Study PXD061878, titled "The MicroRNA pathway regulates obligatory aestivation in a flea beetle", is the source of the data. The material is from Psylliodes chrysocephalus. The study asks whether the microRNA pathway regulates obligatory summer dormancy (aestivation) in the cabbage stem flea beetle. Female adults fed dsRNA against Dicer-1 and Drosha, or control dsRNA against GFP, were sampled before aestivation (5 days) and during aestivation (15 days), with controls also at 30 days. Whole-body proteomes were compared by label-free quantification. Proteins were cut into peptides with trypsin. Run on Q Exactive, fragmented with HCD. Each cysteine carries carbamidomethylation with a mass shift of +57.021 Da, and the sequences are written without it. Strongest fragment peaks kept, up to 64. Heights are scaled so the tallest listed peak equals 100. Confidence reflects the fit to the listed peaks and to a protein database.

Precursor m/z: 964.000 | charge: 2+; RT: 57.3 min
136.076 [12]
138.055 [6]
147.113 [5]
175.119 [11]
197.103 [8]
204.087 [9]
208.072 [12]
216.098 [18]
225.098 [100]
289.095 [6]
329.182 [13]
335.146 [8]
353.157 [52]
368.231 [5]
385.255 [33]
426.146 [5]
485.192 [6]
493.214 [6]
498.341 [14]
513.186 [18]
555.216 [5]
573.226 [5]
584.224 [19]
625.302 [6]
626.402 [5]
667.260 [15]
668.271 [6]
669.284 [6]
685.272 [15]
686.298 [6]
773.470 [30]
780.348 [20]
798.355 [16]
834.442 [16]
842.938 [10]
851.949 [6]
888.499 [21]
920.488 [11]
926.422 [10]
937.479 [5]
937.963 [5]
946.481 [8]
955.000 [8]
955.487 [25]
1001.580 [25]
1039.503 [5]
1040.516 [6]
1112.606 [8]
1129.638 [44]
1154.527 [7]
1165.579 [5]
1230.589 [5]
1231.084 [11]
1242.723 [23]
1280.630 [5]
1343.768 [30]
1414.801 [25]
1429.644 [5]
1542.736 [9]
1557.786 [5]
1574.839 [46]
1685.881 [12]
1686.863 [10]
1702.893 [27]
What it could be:
- SHQCATIQLDFQLPIR [very high, 99%]
Mods: only the fixed ones | Elemental formula: C84H135N25O25S | Intensity explained: 79% | Cleavages seen: 14 of 15 | Protein match: threonine--tRNA ligase (PSYICH_LOCUS6864, A0A9P0CRA3) | Position in protein: 541-556 | Precursor neutral mass: 1925.985 Da | Order taken from the database: P14-I15
Annotated peaks:
ion	m/z
y1	175.12
a2	197.10
b2	225.10
int QC	289.10
b3-18	335.15
b3	353.16
y3-17	368.23
y3	385.26
a4	485.19
y4	498.34
b4	513.19
b5	584.22
y5	626.40
b6-18	667.26
b6	685.27
y6	773.47
b7-18	780.35
b7	798.36
y14-18^2+	842.94
y14^2+	851.95
y7	888.50
y15^2+	920.49
b8	926.42
precursor-18^2+	955.00
precursor-17^2+	955.49
y8	1001.58
b9	1039.50
y9-17	1112.61
y9	1129.64
b10	1154.53
y10	1242.72
y11	1343.77
y12	1414.80
b12	1429.64
b13	1542.74
y13	1574.84
y14-17	1685.88
y14	1702.89